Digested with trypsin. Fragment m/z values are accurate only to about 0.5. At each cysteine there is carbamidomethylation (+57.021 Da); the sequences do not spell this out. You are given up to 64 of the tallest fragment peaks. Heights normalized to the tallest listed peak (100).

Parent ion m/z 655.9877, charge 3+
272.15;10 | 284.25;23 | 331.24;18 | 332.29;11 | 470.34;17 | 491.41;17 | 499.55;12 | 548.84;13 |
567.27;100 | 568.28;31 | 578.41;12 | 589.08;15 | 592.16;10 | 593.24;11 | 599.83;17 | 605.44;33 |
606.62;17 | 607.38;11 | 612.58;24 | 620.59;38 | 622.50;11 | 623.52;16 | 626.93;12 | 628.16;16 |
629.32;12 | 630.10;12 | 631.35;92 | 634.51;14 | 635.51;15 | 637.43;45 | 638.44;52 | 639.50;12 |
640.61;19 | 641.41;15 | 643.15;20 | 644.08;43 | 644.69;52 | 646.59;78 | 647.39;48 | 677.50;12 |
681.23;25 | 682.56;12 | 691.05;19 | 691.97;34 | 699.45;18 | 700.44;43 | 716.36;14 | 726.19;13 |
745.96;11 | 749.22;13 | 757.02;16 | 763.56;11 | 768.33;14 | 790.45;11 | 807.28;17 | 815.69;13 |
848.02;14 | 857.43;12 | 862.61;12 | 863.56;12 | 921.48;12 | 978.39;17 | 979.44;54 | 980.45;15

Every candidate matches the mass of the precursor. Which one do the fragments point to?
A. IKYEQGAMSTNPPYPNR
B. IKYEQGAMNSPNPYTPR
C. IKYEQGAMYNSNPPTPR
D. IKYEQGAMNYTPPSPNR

IKYEQGAMYNSNPPTPR, candidate C.

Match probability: 99%
Peak assignments: 272.15 [y2 +PR] | 470.34 [y4 +PT] | 567.27 [y5 +P] | 681.23 [y6 +N] | 768.33 [y7 +S] | 589.08 [y10²⁺ +MYN] | 790.45 [b7] | 921.48 [b8 +M] | 599.83 [b10²⁺ +YN] | 700.44 [b12²⁺ +SN] | 848.02 [b15²⁺ +PPT] | 568.28 [y5+i]